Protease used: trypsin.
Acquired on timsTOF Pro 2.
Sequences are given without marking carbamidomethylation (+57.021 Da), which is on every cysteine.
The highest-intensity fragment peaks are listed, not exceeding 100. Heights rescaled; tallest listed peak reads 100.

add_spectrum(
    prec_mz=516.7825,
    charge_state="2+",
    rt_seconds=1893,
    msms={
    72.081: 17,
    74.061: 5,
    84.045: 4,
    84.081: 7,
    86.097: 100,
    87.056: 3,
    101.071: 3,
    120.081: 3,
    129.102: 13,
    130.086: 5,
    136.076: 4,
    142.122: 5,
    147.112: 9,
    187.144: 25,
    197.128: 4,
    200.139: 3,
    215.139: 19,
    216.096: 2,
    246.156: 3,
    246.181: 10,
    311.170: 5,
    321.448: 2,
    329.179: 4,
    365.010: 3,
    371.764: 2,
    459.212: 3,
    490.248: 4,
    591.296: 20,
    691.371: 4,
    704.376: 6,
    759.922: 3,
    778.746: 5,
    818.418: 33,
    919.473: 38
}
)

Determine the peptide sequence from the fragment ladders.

A neutral mass of 1031.550 Da follows from the precursor at m/z 516.7825 with charge 2+.

We read the y series from the C-terminus, starting from water plus a proton (19.018):
y1 147.112: +128.094 = K
y2 246.181: +99.069 = V
y4 490.248: +244.067 = a gap that fits D + E (order open)
y5 591.296: +101.048 = T
y6 704.376: +113.080 = L/I
y7 818.418: +114.042 = N
y8 919.473: +101.055 = T
Gap between the last y ion and the whole peptide (MH+): 113.08 = L/I

b series | from N-terminus | start H+ (1.007):
b2 215.139: +214.132 = a gap that fits L/I + T (order open)
b3 329.179: +114.040 = N

These singly charged ions give only part of the sequence: LTNLT<gap 244.067>VK. Read L as L or I.

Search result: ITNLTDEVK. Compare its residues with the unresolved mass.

244.067: DE, 244.070 by calculation
Peptide mass: 1031.550 Da (calculated).

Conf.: confident
Matched peaks: y1 = 147.11, y2 = 246.18, y4 = 490.25, y5 = 591.30, y6 = 704.38, y7 = 818.42, y8 = 919.47, b2 = 215.14, b3 = 329.18, y1-H2O = 129.10, y1-NH3 = 130.09, b2-H2O = 197.13, b3-H2O = 311.17, a2 = 187.14, int. TN = 216.10, imm. V = 72.08, imm. T = 74.06, imm. E-H2O = 84.05, imm. K-NH3 = 84.08, imm. L/I = 86.10, imm. N = 87.06